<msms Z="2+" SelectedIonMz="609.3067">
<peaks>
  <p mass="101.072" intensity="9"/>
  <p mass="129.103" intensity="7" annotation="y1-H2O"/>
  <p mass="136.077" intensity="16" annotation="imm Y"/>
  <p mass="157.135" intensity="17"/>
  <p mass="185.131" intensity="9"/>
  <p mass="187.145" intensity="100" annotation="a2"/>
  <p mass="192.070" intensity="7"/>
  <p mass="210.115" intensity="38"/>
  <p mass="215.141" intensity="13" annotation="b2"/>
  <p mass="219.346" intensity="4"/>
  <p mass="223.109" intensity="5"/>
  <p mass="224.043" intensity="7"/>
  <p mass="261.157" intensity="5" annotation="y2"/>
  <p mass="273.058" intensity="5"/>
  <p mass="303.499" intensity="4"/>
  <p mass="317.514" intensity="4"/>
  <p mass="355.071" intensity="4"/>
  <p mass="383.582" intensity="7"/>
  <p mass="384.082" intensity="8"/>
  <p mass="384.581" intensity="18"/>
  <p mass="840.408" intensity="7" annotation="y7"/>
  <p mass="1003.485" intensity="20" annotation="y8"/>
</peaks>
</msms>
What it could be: {"TIYSYSLENK": "strong, 90%"}
Molecular formula: C55H84N12O19 | Calculated monoisotopic mass: 1216.5976 Da | Cleavages seen: 3 of 9 | Protein: Uncharacterized protein YdjN (ydjN, O34353) | Observed mass: 1216.599 Da | Residues whose order the peaks leave open: T1-I2, S4-E8, N9-K10

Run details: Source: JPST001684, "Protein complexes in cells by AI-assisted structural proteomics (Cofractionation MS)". organism=Bacillus subtilis subsp. subtilis str. 168. Recorded for this sample: strain: 168. The protein sample was treated with trypsin for digestion. Measured on Q Exactive.